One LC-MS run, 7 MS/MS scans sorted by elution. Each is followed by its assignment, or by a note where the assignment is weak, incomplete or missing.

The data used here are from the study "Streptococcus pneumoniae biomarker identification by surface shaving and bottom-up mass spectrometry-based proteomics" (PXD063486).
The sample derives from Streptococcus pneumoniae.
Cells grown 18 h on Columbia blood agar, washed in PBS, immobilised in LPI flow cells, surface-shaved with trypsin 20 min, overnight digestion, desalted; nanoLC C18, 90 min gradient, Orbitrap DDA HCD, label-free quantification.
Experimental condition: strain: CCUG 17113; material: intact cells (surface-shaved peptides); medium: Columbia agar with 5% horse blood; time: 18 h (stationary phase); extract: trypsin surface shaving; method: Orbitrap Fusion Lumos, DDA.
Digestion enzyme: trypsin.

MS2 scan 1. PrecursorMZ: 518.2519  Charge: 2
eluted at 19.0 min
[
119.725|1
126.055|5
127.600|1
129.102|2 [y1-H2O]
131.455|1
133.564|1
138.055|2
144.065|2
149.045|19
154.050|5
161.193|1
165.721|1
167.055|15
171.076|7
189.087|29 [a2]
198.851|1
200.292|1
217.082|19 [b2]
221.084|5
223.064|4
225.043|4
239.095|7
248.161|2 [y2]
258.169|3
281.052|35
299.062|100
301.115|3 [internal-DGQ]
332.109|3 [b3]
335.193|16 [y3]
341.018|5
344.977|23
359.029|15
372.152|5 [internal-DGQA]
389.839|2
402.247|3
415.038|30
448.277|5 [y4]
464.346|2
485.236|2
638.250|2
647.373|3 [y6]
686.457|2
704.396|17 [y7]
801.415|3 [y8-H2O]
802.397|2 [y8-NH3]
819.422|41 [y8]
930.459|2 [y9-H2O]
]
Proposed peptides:
* SEDGQAISTK (prob. 0.99)
Mods: none; Calculated mass: 1034.4880 Da; Bond coverage: 6 of 9; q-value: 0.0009; Neutral mass: 1034.489 Da

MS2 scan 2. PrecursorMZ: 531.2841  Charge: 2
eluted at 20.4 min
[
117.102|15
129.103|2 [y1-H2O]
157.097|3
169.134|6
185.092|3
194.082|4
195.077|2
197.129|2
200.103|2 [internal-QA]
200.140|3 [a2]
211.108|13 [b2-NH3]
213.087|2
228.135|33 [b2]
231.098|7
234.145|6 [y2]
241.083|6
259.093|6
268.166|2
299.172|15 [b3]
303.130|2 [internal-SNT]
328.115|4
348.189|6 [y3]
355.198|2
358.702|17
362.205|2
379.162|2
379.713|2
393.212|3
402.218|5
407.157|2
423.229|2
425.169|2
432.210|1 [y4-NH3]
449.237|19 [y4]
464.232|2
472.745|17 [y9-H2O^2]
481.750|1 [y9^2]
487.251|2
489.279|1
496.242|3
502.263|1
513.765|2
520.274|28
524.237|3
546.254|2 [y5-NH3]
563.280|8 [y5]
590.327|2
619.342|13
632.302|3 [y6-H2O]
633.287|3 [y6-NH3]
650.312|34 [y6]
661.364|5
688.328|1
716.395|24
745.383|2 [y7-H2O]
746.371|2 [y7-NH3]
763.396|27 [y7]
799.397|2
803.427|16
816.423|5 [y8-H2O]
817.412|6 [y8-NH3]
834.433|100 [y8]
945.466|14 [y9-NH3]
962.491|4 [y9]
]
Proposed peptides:
* VQALSNTNSK (prob. 0.99)
Mods: none; Calculated mass: 1060.5513 Da; Bond coverage: 8 of 9; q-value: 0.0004; Neutral mass: 1060.554 Da

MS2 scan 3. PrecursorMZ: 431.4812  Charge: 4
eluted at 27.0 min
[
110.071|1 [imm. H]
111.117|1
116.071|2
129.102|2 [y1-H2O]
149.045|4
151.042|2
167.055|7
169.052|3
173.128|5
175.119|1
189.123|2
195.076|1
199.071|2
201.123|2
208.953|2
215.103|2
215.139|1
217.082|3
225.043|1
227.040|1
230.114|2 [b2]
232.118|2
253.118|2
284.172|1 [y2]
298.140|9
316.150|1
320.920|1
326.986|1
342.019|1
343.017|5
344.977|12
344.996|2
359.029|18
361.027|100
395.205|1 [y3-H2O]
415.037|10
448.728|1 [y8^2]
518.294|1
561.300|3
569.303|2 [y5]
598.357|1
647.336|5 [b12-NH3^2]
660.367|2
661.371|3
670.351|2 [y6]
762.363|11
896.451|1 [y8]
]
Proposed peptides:
* TQVIKEQPETGVEHK (prob. 0.90)
Mods: none; Calculated mass: 1721.8948 Da; Bond coverage: 5 of 14; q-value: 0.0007; Neutral mass: 1721.896 Da

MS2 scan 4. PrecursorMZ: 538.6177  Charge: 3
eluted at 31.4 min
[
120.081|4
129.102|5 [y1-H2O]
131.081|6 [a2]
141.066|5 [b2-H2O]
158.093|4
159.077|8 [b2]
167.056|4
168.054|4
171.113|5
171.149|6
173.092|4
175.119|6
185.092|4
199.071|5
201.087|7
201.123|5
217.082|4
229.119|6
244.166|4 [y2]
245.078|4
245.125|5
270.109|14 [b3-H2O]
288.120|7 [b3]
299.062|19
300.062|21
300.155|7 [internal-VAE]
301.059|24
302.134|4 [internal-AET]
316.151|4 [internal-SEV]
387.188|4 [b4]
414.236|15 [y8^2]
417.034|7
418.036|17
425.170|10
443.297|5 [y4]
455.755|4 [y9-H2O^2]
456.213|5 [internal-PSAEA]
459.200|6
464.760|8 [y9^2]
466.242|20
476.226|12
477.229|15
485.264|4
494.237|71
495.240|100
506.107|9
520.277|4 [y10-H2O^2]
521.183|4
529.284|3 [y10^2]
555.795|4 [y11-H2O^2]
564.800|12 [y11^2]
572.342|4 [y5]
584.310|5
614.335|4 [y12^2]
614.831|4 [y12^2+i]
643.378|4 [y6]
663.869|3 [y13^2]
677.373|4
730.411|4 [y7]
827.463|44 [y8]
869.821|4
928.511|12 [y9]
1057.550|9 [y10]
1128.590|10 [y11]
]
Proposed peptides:
* ASEVVAETPSAEAKPK (prob. 0.99)
Mods: none; Calculated mass: 1612.8308 Da; Bond coverage: 12 of 15; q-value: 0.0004; Neutral mass: 1612.831 Da

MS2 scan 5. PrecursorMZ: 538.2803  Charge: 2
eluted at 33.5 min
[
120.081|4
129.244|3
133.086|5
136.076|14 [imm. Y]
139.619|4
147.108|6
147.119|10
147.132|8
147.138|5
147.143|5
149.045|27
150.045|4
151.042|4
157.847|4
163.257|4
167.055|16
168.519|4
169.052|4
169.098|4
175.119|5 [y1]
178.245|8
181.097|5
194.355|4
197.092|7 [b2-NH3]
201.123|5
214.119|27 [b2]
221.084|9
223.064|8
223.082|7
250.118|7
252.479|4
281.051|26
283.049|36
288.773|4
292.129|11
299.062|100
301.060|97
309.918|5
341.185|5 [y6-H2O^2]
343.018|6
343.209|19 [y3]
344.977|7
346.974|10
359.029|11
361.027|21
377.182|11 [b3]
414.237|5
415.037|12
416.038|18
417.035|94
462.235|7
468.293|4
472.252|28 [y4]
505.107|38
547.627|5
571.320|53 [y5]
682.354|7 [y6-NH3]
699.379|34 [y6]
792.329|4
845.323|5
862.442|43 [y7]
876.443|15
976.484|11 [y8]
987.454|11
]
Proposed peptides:
* VNYQVEPAR (prob. 0.99)
Mods: none; Calculated mass: 1074.5458 Da; Bond coverage: 7 of 8; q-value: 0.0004; Protein's organism: Streptococcus pneumoniae; Neutral mass: 1074.546 Da

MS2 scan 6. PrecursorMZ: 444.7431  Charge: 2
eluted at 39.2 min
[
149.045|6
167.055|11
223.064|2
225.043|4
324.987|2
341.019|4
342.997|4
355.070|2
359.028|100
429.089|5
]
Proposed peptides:
* KAVEDAQK (prob. 0.60)
Neutral mass: 887.472 Da

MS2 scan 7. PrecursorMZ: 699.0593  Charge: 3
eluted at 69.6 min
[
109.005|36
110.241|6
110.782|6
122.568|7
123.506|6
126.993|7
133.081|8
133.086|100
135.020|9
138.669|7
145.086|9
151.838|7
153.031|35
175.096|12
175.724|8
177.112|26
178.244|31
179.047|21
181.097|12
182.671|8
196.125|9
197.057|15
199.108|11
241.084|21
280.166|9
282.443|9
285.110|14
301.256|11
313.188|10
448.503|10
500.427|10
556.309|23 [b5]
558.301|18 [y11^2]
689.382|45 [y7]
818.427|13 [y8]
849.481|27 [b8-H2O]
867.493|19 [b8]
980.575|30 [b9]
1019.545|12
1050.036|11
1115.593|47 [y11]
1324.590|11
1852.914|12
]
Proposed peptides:
* KAEINPLTLPTVEPLSTSGK (prob. 0.90)
Mods: none; Calculated mass: 2094.1572 Da; Bond coverage: 5 of 19; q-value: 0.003; Protein's organism: Streptococcus pneumoniae; Neutral mass: 2094.156 Da